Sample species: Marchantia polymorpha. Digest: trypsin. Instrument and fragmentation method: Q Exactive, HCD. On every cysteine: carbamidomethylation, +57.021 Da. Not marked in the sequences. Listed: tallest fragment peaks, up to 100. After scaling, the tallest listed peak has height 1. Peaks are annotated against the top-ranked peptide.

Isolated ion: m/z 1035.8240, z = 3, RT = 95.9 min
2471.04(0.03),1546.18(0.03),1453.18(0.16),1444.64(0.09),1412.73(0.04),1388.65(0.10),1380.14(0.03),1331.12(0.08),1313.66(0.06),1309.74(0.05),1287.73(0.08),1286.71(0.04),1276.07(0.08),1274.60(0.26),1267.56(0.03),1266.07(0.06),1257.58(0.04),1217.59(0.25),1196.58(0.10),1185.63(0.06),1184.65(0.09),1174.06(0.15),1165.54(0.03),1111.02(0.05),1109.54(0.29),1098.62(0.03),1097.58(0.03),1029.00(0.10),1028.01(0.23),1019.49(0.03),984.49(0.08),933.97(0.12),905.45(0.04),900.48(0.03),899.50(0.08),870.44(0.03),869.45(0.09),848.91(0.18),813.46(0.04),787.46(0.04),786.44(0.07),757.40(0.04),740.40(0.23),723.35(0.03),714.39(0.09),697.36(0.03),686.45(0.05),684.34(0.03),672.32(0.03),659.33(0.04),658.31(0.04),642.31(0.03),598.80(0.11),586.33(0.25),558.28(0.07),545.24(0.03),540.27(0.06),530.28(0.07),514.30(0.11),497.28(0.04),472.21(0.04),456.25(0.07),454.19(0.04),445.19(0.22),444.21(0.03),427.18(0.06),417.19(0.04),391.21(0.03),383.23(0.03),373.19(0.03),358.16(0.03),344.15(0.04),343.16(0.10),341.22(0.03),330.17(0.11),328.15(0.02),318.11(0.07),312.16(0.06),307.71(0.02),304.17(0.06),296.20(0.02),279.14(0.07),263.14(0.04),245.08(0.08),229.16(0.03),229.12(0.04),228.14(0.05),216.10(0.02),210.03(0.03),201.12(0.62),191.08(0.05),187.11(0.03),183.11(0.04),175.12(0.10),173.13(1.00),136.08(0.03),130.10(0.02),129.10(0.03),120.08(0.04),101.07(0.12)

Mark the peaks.
ion	m/z
y1	175.12
y2	304.17
y4	514.30
y6	740.40
y10	1196.58
y10++	598.80
y11++	642.31
y14++	848.91
y15++	905.45
y16++	933.97
y17++	984.49
y18++	1028.01
y19++	1109.54
y20++	1174.06
y21++	1217.59
y22++	1274.60
y24++	1388.65
y25++	1453.18
b2	201.12
b3	330.17
b4	445.19
b5	558.28
b6	672.32
y4-NH3	497.28
y18-NH3++	1019.49
y20-NH3++	1165.54
y24-NH3++	1380.14
b2-H2O	183.11
b3-H2O	312.16
b4-H2O	427.18
b5-H2O	540.27
a2	173.13
a5	530.28
int QS	216.10
int LN	228.14
int VE	229.12
int ED	245.08
int PTE	328.15
int DLN	343.16
int VED	344.15
int EDL	358.16
int LNSE	444.21
int EDLN	472.21
immonium Q	101.07
immonium Y	136.08

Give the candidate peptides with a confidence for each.
TVEDLNSEYSTGIREQSPTEEPEPLER (confidence 99%)

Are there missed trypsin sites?
The count is 1, after R14.